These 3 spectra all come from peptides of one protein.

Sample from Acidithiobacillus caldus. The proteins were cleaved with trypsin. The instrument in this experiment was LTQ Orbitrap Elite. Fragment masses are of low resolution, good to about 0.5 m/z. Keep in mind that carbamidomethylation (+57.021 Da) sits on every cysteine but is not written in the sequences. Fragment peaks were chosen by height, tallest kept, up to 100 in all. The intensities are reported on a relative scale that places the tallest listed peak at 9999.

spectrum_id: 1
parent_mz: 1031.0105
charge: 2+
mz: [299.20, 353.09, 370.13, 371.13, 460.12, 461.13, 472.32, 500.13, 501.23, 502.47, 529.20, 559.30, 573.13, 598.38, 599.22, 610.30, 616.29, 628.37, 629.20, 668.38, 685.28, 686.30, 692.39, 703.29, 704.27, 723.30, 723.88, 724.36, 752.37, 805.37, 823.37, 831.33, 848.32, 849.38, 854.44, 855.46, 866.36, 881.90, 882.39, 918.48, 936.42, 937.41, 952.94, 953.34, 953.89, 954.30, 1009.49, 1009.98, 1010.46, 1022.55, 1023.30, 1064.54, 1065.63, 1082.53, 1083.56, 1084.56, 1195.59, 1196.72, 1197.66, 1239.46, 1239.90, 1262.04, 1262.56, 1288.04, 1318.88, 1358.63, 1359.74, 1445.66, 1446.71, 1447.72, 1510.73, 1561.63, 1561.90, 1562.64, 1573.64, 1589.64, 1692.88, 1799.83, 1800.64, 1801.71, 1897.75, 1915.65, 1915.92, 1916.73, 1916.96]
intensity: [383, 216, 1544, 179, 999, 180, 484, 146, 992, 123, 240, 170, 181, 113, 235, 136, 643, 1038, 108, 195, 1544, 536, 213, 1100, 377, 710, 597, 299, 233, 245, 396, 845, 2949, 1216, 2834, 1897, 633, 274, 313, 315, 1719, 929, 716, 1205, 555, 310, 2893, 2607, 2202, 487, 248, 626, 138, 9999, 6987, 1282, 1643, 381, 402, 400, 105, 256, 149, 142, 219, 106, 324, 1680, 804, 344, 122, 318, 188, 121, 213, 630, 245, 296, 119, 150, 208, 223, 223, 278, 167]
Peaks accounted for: 472.32: y4 | 628.37: y5 | 854.44: y7 | 1082.53: y9 | 1195.59: y10 | 1445.66: y12 | 723.30: y12^2 | 881.90: y15^2 | 953.34: y17^2 | 299.20: b3 | 370.13: b4 | 501.23: b5 | 616.29: b6 | 703.29: b7 | 866.36: b8 | 1589.64: b14 | 1799.83: b16 | 1064.54: y9-18 | 599.22: b6-17 | 685.28: b7-18 | 848.32: b8-18 | 1561.63: a14 | 371.13: b4 isotope | 629.20: y5 isotope | 704.27: b7 isotope | 849.38: b8-18 isotope | 855.46: y7 isotope | 1065.63: y9-18 isotope | 1083.56: y9 isotope | 1196.72: y10 isotope | 1446.71: y12 isotope | 1800.64: b16 isotope
Candidates, best first:
- (+43.01)-LAAAMDSYIPMPERPIDK (90%)

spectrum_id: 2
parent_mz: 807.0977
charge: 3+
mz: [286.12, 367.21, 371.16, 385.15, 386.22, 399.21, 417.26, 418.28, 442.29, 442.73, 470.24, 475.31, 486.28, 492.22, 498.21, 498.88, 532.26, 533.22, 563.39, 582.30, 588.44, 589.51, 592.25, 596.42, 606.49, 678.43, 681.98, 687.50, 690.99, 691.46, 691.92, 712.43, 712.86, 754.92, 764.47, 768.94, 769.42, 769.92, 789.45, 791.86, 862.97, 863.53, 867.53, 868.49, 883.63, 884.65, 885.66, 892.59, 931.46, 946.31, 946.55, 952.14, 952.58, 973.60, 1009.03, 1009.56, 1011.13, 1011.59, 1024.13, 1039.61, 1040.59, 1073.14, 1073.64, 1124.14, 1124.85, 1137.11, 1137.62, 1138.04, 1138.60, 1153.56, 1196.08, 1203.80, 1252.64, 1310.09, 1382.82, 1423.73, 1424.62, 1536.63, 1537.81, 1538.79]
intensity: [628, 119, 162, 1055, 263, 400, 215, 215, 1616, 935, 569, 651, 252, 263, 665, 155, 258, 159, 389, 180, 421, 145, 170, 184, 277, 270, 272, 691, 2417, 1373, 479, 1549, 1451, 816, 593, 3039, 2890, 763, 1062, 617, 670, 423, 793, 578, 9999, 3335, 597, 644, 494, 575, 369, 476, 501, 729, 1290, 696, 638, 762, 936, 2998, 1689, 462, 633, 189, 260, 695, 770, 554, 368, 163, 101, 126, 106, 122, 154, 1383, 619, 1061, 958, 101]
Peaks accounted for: 418.28: y4 | 475.31: y5 | 588.44: y6 | 687.50: y7 | 883.63: y9 | 442.29: y9^2 | 690.99: y14^2 | 764.47: y15^2 | 1011.13: y19^2 | 286.12: b2 | 399.21: b3 | 486.28: b4 | 892.59: b7 | 1039.61: b8 | 1423.73: b12 | 1536.63: b13 | 768.94: b13^2 | 1137.11: b21^2 | 712.43: b12^2 or y20^3 | 589.51: y6 isotope | 884.65: y9 isotope | 1040.59: b8 isotope | 1424.62: b12 isotope | 1537.81: b13 isotope
Candidates, best first:
- (+43.01)-ELLSKYDFPGDDIPVVIGSALK (90%)

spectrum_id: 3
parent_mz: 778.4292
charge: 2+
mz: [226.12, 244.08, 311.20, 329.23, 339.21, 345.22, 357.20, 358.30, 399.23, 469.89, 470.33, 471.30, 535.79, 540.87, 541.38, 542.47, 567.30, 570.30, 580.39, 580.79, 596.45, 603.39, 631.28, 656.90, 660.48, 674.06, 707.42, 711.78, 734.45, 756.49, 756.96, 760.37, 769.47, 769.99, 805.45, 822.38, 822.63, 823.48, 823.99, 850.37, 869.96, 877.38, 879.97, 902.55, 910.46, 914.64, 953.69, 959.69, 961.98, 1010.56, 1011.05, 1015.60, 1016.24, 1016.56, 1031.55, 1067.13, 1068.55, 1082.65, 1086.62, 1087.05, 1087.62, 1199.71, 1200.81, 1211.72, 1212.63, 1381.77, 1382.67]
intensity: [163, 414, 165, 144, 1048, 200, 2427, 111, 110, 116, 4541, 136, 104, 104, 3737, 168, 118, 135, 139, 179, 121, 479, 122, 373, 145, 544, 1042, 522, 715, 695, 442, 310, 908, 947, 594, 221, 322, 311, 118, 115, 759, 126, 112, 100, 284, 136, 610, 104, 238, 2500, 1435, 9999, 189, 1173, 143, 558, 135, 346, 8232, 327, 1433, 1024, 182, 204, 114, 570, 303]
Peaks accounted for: 345.22: y3 | 603.39: y5 | 734.45: y6 | 805.45: y7 | 1015.60: y9 | 1086.62: y10 | 1199.71: y11 | 656.90: y12^2 | 707.42: y13^2 | 244.08: b2 | 357.20: b3 | 470.33: b4 | 541.38: b5 | 822.63: b8 | 953.69: b9 | 1082.65: b10 | 1211.72: b11 | 1381.77: b13 | 339.21: b3-18 | 769.47: precursor-18^2 | 358.30: b3 isotope | 471.30: b4 isotope | 542.47: b5 isotope | 1200.81: y11 isotope | 1212.63: b11 isotope | 1382.67: b13 isotope
Candidates, best first:
- (+43.01)-VTLIAPIAMEEGLR (90%)

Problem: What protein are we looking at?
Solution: Elongation factor Tu (tuf, A0A1E7YQP0).

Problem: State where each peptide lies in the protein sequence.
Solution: ELLSKYDFPGDDIPVVIGSALK (156-177), LAAAMDSYIPMPERPIDK (194-211), VTLIAPIAMEEGLR (363-376).

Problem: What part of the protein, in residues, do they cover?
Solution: 54 of 396 residues, which is 14%.